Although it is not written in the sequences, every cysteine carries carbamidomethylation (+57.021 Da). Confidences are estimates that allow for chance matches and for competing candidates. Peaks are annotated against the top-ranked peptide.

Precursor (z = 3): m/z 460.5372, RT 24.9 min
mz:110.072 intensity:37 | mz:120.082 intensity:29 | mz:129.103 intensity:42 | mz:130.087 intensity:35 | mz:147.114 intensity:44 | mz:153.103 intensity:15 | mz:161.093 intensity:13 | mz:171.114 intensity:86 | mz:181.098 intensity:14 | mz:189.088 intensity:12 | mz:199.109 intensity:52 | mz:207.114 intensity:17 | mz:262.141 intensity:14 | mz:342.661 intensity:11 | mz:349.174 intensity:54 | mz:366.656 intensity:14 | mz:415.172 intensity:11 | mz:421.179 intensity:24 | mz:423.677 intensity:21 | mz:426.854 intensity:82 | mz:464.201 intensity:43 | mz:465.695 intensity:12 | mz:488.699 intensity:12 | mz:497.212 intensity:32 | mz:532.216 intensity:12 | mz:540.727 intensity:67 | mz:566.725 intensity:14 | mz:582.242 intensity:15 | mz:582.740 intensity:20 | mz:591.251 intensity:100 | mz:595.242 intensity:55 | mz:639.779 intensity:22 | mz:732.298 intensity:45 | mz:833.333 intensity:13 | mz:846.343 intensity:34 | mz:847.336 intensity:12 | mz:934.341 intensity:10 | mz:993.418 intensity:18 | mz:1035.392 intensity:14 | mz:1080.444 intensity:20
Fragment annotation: 147.114: y1 +K, 262.141: y2 +D, 349.174: y3 +S, 464.201: y4 +D, 595.242: y5 +M, 732.298: y6 +H, 366.656: y6²⁺, 846.343: y7 +N, 423.677: y7²⁺, 993.418: y8 +F, 497.212: y8²⁺, 1080.444: y9 +S, 540.727: y9²⁺, 591.251: y10²⁺ +T, 639.779: y11²⁺ +P, 426.854: y11³⁺, 199.109: b2 +TP, 129.103: y1-H2O, 130.087: y1-NH3, 488.699: y8-NH3²⁺, 532.216: y9-NH3²⁺, 582.242: y10-H2O²⁺, 582.740: y10-NH3²⁺, 181.098: b2-H2O, 171.114: a2, 161.093: internal-TS-CO, 189.088: internal-TS, 110.072: immonium H, 120.082: immonium F
Match: TPTSFNHMDSDK
Reliability: 99%
Modifications: none
Mass error: +5.4 ppm
Species: Homo sapiens
Residues whose order the peaks leave open: none

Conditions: The sample was taken from Homo sapiens. Spectra were acquired by HCD fragmentation.